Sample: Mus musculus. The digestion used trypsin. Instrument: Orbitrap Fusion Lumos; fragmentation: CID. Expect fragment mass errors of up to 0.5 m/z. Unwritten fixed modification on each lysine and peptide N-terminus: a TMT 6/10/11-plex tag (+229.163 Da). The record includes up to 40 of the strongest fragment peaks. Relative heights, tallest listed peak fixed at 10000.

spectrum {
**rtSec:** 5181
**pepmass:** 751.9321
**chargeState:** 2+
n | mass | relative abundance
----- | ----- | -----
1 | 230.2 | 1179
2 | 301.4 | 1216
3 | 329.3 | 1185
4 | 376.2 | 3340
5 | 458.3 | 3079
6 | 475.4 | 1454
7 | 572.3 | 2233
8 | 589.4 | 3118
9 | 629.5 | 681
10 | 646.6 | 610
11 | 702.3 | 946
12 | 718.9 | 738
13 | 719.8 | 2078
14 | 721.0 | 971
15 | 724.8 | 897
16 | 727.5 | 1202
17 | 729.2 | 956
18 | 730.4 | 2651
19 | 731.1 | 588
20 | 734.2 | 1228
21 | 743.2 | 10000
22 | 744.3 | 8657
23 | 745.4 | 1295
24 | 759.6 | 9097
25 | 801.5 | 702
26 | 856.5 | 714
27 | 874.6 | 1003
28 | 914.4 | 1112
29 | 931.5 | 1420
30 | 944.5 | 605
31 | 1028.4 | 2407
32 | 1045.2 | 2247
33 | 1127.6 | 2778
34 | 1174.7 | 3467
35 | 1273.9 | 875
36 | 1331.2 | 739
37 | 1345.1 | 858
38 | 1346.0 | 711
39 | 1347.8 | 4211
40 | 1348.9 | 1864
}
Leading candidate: VENGDGINVK (prob. 70%); alternatively VENGDGLNVK (prob. 25%)
Mass alone cannot separate the I and L versions.
Peaks accounted for (first sequence): a1 at 301.4, b1 at 329.3, y1 at 376.2, b2 at 458.3, y2 at 475.4, b3 at 572.3, y3 at 589.4, b4 at 629.5, y4 at 702.3, p-H2O++ at 743.2, y5 at 759.6, b6 at 801.5, y6-H2O at 856.5, y6 at 874.6, b7 at 914.4, y7 at 931.5, b9 at 1127.6, y9 at 1174.7